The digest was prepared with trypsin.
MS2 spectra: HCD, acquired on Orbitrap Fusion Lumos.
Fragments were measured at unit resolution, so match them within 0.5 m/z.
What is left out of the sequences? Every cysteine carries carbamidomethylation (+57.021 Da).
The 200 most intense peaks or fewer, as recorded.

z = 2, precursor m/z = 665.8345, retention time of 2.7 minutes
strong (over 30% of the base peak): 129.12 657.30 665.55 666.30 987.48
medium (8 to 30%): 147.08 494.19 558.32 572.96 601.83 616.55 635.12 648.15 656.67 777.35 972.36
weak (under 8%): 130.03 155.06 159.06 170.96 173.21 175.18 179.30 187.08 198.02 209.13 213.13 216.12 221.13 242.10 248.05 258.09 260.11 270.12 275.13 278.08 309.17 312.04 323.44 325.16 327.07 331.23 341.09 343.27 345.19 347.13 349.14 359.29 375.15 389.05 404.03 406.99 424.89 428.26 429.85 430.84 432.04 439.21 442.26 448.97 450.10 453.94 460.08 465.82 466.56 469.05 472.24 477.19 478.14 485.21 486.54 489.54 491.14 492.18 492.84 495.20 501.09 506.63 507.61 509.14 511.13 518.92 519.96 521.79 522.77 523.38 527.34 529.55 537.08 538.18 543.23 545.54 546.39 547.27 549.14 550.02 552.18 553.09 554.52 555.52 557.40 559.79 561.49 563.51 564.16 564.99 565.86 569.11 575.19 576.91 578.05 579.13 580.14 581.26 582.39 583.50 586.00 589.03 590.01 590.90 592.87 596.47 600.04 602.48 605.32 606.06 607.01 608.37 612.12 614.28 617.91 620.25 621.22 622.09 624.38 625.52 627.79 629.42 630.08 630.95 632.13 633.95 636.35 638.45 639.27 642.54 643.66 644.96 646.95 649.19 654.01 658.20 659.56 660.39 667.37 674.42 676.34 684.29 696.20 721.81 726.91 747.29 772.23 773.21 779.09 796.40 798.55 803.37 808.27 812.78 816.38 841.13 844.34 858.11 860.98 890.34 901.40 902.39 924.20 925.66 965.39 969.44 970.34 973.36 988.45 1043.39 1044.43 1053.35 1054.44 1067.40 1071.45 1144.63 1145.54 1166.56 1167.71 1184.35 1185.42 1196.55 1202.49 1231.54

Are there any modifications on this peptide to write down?
Negative.

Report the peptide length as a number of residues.
Length: 13 residues.

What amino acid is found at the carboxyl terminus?
Residue: lysine (K).

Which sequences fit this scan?
VSTAAEHNSSSLK (0.99)

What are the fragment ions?
129.12 -> y1-18, 147.08 -> y1, 159.06 -> a2, 187.08 -> b2, 270.12 -> b3-18, 341.09 -> b4-18, 347.13 -> y3, 572.96 -> y11(2+), 616.55 -> y12(2+), 635.12 -> y6, 656.67 -> parent-18(2+), 696.20 -> b7, 772.23 -> y7, 773.21 -> y7+i, 901.40 -> y8, 902.39 -> y8+i, 972.36 -> y9, 973.36 -> y9+i, 1071.45 -> b11, 1231.54 -> y12

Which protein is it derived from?
Uncharacterized protein C4orf54 (C4orf54, D6RIA3), residues 556 to 568.

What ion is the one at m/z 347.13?
Ion y3 is the peak at m/z 347.13: the last 3 residues (SLK), charge 1+.

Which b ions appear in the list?
b2, b7 and b11.

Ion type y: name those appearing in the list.
y1, y3, y6, y7, y8, y9, y11 and y12.